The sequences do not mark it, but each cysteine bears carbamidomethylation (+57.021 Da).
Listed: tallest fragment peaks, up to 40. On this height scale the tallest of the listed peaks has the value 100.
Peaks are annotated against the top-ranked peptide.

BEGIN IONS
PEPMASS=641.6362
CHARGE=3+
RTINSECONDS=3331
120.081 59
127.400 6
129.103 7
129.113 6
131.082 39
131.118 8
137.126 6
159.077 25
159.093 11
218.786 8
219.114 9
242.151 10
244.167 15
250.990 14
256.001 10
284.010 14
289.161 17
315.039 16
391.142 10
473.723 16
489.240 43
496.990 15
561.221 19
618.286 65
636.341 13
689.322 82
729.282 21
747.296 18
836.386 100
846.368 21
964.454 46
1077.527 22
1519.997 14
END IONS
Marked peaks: imm(F) = 120.081 | imm(R) = 129.113 | a2 = 131.082 | b2 = 159.077 | imm(W) = 159.093 | int FA = 219.114 | int LQ = 242.151 | y2 = 289.161 | y8-H2O++ = 473.723 | y4 = 489.240 | b6 = 561.221 | y5 = 618.286 | y6 = 689.322 | b7-H2O = 729.282 | b7 = 747.296 | y7 = 836.386 | b8 = 846.368 | y8 = 964.454 | y9 = 1077.527
Assignment: SAESDAWVLQFAEAENR - 99%
Elemental formula: C83H123N23O30 | Calculated mass: 1921.8806 Da | Explained intensity: 80% | Bonds covered: 10 of 16 | Measured neutral mass: 1921.887 Da | Order taken from the database: S1-A2, E3-A6, A14-E15, N16-R17

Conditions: Species sampled: Homo sapiens. Fragmentation technique: HCD.